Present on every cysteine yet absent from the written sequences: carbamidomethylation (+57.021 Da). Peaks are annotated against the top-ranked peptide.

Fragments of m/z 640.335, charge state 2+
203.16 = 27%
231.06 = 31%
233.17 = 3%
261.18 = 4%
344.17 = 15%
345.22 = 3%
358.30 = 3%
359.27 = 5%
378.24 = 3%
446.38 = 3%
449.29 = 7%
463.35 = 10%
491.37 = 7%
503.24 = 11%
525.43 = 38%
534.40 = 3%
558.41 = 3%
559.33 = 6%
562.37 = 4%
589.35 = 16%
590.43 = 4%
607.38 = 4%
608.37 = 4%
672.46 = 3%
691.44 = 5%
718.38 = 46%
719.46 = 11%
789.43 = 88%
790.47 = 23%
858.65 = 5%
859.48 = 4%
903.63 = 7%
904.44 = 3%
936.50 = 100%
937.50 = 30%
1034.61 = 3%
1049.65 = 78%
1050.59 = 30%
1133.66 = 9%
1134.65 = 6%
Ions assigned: 359.27: y3 +LVK, 589.35: y5 +DD, 718.38: y6 +E, 789.43: y7 +A, 936.50: y8 +F, 1049.65: y9 +I, 525.43: y9++, 231.06: b2 +MV, 344.17: b3 +I, 491.37: b4 +F, 562.37: b5 +A, 691.44: b6 +E, 1034.61: b9 +DDL, 1133.66: b10 +V, 203.16: a2, 463.35: a4, 534.40: a5, 590.43: y5 isotope, 719.46: y6 isotope, 790.47: y7 isotope, 937.50: y8 isotope, 1050.59: y9 isotope, 1134.65: b10 isotope
ID: MVIFAEDDLVK
Match probability: 0.99
Mods: none | Chemical formula: C58H94N12O18S | Explained intensity: 89% | Organism: Mesomycoplasma hyopneumoniae | Neutral mass: 1278.655 Da | Residues the ladder does not order: M1-V2

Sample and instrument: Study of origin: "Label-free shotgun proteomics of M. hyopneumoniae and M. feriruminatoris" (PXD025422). Species in the dataset: Mesomycoplasma hyopneumoniae 232 and Mycoplasma feriruminatoris. Digestion protease: trypsin. Note that the data were acquired on LTQ Orbitrap Velos with CID fragmentation. Expect fragment mass errors of up to 0.5 m/z.